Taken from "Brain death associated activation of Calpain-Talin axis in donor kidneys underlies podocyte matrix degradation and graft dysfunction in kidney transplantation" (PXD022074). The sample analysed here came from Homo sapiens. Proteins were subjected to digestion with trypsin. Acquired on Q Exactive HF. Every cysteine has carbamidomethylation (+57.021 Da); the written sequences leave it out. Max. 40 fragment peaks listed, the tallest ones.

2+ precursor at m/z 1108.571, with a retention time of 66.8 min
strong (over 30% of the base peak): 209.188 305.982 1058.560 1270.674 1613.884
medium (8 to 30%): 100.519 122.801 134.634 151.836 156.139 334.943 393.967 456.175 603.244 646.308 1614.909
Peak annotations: 646.308 is y5, 1058.560 is y9, 1613.884 is y14, 456.175 is b4, 603.244 is b5
Sequence: DPENFPFVVLGNKIDLENR
Assignment confidence: 60%